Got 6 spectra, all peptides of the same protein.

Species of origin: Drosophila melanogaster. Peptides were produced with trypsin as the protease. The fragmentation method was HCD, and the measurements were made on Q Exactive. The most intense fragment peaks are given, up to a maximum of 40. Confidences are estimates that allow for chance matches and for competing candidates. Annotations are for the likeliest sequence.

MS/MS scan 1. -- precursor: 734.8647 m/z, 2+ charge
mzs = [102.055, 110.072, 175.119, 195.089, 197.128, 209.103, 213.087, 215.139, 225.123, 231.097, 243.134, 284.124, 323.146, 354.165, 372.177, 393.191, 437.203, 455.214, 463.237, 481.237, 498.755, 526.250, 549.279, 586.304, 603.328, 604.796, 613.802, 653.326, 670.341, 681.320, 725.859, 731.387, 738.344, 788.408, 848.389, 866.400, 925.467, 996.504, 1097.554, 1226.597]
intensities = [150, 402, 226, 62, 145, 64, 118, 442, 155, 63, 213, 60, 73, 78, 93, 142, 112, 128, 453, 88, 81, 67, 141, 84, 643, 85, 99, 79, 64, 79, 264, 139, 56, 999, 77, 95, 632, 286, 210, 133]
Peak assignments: 175.119: y1 +R; 393.191: y3 +SM; 603.328: y5 +PL; 731.387: y6 +Q; 788.408: y7 +G; 925.467: y8 +H; 463.237: y8^2+; 996.504: y9 +A; 498.755: y9^2+; 1097.554: y10 +T; 549.279: y10^2+; 1226.597: y11 +E; 613.802: y11^2+; 670.341: y12^2+ +L; 243.134: b2 +EL; 372.177: b3 +E; 681.320: b6 +TAH; 738.344: b7 +G; 866.400: b8 +Q; 586.304: y5-NH3; 604.796: y11-H2O^2+; 225.123: b2-H2O; 354.165: b3-H2O; 455.214: b4-H2O; 526.250: b5-H2O; 848.389: b8-H2O; 102.055: a1; 215.139: a2; 653.326: a6; 725.859: precursor-H2O^2+; 195.089: internal HG; 209.103: internal AH; 213.087: internal ET-H2O; 231.097: internal ET; 323.146: internal HGQ; 110.072: immonium H
What it could be:
- ELETAHGQPLSMR	99%

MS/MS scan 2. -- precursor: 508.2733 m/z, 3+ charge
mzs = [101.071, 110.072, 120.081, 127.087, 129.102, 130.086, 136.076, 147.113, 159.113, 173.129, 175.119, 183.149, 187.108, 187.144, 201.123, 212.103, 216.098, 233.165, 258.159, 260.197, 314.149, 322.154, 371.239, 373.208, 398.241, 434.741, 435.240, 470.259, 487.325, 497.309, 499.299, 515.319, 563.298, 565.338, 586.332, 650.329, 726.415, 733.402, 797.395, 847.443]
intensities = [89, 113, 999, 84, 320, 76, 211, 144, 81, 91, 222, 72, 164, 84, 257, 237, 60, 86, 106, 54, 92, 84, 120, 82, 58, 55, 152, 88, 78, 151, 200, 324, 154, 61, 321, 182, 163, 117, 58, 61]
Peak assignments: 175.119: y1 +R; 322.154: y2 +M[Oxidation]; 435.240: y3 +I; 563.298: y4 +Q; 650.329: y5 +S; 797.395: y6 +F; 515.319: b5; 726.415: b7 +PN; 371.239: y3-CH4SO; 499.299: y4-CH4SO; 586.332: y5-CH4SO; 733.402: y6-CH4SO; 847.443: y7-CH4SO; 398.241: b4-H2O; 497.309: b5-H2O; 487.325: a5; 159.113: internal VS-CO; 173.129: internal TV-CO; 187.108: internal VS; 201.123: internal TV; 212.103: internal PN; 216.098: internal SQ; 101.071: immonium Q; 120.081: immonium F
What it could be:
- KTVSVPNFSQIM[Oxidation]R	99%

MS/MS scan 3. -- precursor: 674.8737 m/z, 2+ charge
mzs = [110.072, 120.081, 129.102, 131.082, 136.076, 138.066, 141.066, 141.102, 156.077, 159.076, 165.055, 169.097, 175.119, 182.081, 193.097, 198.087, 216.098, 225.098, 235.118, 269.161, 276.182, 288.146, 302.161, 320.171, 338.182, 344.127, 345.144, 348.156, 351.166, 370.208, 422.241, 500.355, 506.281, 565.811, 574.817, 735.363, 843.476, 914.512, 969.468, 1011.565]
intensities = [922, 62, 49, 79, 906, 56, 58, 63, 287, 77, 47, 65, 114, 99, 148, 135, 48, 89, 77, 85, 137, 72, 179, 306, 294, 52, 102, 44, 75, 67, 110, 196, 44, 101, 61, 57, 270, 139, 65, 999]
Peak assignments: 175.119: y1 +R; 500.355: y4 +LVL; 843.476: y7 +PMD; 422.241: y7^2+; 914.512: y8 +A; 1011.565: y9 +P; 574.817: y10^2+ +H; 338.182: b3 +LSH; 565.811: y10-H2O^2+; 320.171: b3-H2O; 141.102: internal PA-CO; 169.097: internal PA; 225.098: internal SH; 235.118: internal HP; 344.127: internal PMD; 110.072: immonium H
What it could be:
- LSHPAPMDLVLR	99%

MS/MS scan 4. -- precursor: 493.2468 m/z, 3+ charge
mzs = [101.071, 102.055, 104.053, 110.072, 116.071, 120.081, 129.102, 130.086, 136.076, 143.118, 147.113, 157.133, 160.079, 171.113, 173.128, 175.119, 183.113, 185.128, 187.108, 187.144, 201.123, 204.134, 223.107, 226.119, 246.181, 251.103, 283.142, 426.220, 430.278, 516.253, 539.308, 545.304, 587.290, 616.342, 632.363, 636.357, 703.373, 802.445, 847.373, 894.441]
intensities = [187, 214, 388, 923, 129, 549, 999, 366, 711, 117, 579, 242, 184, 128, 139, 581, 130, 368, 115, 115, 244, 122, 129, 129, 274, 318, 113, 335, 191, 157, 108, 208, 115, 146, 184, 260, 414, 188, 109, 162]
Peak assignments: 175.119: y1 +R; 426.220: y4 +GGH; 539.308: y5 +L; 636.357: y6 +P; 894.441: y8 +EE; 516.253: y9^2+ +H; 102.055: immonium E; 104.053: immonium M; 110.072: immonium H
What it could be:
- MTTLHEEPLGGHR	99%

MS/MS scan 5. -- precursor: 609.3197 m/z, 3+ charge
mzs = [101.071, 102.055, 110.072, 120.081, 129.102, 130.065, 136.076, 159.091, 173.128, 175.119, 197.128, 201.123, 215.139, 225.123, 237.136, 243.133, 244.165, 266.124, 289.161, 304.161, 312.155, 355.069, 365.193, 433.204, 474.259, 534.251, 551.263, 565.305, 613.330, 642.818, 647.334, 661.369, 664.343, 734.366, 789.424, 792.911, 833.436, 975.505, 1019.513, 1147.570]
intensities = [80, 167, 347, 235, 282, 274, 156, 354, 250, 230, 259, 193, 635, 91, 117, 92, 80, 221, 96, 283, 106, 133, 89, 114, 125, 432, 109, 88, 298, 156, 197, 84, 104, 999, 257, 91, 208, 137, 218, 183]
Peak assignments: 175.119: y1 +R; 304.161: y2 +E; 433.204: y3 +E; 534.251: y4 +T; 647.334: y5 +L; 734.366: y6 +S; 833.436: y7 +V; 1019.513: y8 +W; 1147.570: y9 +Q; 642.818: y10^2+ +H; 243.133: b2 +EL; 225.123: b2-H2O; 312.155: b3-H2O; 661.369: b6-H2O; 789.424: b7-H2O; 975.505: b8-H2O; 102.055: a1; 215.139: a2; 173.128: internal LS-CO; 201.123: internal LS; 237.136: internal VH; 266.124: internal HQ; 365.193: internal VHQ; 101.071: immonium Q; 110.072: immonium H; 159.091: immonium W
What it could be:
- ELSLVHQWVSLTEER	99%

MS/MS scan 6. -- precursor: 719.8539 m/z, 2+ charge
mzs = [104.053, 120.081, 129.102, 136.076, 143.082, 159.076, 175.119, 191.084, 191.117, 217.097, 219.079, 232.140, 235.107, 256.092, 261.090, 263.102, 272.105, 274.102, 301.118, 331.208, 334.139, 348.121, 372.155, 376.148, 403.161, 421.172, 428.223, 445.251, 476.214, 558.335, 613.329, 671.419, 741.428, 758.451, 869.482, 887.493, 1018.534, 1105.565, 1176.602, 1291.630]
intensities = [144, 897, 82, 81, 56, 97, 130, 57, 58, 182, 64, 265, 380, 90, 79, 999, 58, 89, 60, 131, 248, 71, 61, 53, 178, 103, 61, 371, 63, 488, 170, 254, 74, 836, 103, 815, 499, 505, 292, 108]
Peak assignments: 175.119: y1 +R; 232.140: y2 +G; 331.208: y3 +V; 445.251: y4 +N; 558.335: y5 +L; 671.419: y6 +L; 758.451: y7 +S; 887.493: y8 +E; 1018.534: y9 +M; 1105.565: y10 +S; 1176.602: y11 +A; 1291.630: y12 +D; 263.102: b2 +FD; 334.139: b3 +A; 421.172: b4 +S; 428.223: y4-NH3; 741.428: y7-NH3; 869.482: y8-H2O; 403.161: b4-H2O; 235.107: a2; 159.076: internal AS; 191.084: internal SM-CO; 219.079: internal SM; 256.092: internal DAS-H2O; 261.090: internal ME; 274.102: internal DAS; 348.121: internal SME; 104.053: immonium M; 120.081: immonium F
What it could be:
- FDASMESLLNVGR	99%

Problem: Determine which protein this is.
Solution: Kinesin heavy chain 73, isoform E (Khc-73, A0A0B4KFR5).